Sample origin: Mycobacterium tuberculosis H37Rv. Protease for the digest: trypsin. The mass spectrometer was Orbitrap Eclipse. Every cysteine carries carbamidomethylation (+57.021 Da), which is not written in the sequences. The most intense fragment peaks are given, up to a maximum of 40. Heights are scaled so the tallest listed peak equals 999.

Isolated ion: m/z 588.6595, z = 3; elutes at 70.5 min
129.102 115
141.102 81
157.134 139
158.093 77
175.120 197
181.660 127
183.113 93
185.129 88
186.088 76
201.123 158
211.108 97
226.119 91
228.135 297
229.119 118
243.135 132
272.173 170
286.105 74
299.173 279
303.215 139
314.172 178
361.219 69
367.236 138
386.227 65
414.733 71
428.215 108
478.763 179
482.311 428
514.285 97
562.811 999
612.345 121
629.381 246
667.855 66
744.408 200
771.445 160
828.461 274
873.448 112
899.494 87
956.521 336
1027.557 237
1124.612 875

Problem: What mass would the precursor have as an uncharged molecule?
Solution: 1762.957 Da, calculated as (m/z − 1.00728) × 3.

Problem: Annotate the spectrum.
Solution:
- y11++, 562.811
- y11+, 1124.612
- y9+, 956.521
- b2+, 228.135
- b3+, 299.173
- y7+, 828.461
- y10+, 1027.557
- y1+, 175.120
- y9++, 478.763
- internal AIE, 314.172
- y6+, 771.445
- internal EV-CO, 201.123
- y2+, 303.215
- internal AI-CO, 157.134
- internal IE, 243.135
- y12++, 612.345
- internal EV, 229.119
- internal NAIE, 428.215
- b2-NH3+, 211.108
- y10++, 514.285
- internal PAG, 226.119
- internal AI, 185.129
- y8+, 899.494
- y1-NH3+, 158.093
- internal NA, 186.088
- y7++, 414.733
- y13-H2O++, 667.855
- y6++, 386.227

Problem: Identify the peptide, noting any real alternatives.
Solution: INAIEVPAGAGPELEKR [0.99]

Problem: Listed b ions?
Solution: b2 and b3.

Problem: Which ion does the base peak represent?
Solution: Identity of m/z 562.811: y11++ - the last 11 residues (PAGAGPELEKR), charge 2+.

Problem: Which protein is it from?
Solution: Heme oxygenase (mycobilin-producing) (mhuD, P9WKH3), residues 6 to 22.